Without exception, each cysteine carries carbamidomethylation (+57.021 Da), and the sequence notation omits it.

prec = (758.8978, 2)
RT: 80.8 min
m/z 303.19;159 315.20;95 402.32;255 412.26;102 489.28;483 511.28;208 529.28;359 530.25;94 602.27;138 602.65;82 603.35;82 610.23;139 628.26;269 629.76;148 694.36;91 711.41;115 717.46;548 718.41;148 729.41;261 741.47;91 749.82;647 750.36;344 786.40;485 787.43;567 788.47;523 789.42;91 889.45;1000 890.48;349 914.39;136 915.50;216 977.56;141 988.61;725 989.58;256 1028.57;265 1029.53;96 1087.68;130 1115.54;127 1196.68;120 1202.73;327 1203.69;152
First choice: SAGVDVVTADISVAGR 0.99
Modifications: none
Bond coverage: 10 of 15
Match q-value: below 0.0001
Protein's organism: Prymnesium parvum
Measured neutral mass: 1515.781 Da
Annotated peaks:
m/z 303.19;159[y3+] 315.20;95[b4+] 402.32;255[y4+] 412.26;102[b5-H2O+] 489.28;483[y5+] 511.28;208[b6-H2O+] 529.28;359[b6+] 530.25;94[b6+ 13C] 602.27;138[y6+ or y12++] 602.65;82[n/a] 603.35;82[n/a] 610.23;139[n/a] 628.26;269[b7+] 629.76;148[n/a] 694.36;91[n/a] 711.41;115[b8-H2O+] 717.46;548[y7+] 718.41;148[y7+ 13C] 729.41;261[b8+] 741.47;91[n/a] 749.82;647[precursor-H2O++] 750.36;344[n/a] 786.40;485[n/a] 787.43;567[n/a] 788.47;523[y8+] 789.42;91[y8+ 13C] 889.45;1000[y9+] 890.48;349[y9+ 13C] 914.39;136[n/a] 915.50;216[b10+] 977.56;141[n/a] 988.61;725[y10+] 989.58;256[y10+ 13C] 1028.57;265[b11+] 1029.53;96[b11+ 13C] 1087.68;130[y11+] 1115.54;127[b12+] 1196.68;120[b13-H2O+] 1202.73;327[y12+] 1203.69;152[y12+ 13C]

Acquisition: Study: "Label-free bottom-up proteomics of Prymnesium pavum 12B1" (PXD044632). Sample from Prymnesium parvum. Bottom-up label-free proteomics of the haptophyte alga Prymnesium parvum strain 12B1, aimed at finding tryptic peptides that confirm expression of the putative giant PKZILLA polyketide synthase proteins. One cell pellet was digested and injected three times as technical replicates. The sample: strain: 12B1; material: lyophilized cell pellet; extract: tryptic peptides (urea/SDS lysate). Enzyme used for proteolysis: trypsin. The fragmentation method was CID, and the measurements were made on Orbitrap Fusion. Fragment tolerance: 0.5 m/z.